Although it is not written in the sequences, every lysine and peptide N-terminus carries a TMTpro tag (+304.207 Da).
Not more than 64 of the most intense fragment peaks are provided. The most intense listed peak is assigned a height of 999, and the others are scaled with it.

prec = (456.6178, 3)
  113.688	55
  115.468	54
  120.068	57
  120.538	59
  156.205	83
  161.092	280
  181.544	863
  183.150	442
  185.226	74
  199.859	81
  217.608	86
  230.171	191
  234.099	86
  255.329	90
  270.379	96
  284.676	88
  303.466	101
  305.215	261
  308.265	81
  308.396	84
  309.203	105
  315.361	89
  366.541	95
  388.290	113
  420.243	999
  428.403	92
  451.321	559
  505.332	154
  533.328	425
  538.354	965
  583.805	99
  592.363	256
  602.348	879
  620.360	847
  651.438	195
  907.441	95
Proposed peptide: DLSPISK (0.98)
Chemical formula: C49[13C]14H108N10[15N]4O18 | Theoretical neutral mass: 1366.8317 Da | Error: -0.1 ppm | Intensity explained: 60% | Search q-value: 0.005 | Protein match: Voltage-dependent calcium channel gamma-3 subunit (Cacng3, Q9JJV5) | Position in protein: 246-252 | Organism: Mus musculus | Precursor neutral mass: 1366.832 Da | Order not shown by the fragments: none
Peak assignments:
m/z 305.215: cleaved tag
m/z 420.243: b1
m/z 451.321: y1
m/z 505.332: a2
m/z 533.328: b2
m/z 538.354: y2
m/z 592.363: a3
m/z 602.348: b3-H2O
m/z 620.360: b3
m/z 651.438: y3

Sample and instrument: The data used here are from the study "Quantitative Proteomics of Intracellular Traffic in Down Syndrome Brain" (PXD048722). The sample analysed here came from Mus musculus. Recorded for this sample: strain: Ts65Dn x B6C3F1 offspring; material: cerebral cortex synaptic fraction; extract: Triton-insoluble synaptic fraction. Digestion of the proteins employed trypsin. Recorded on Orbitrap Fusion.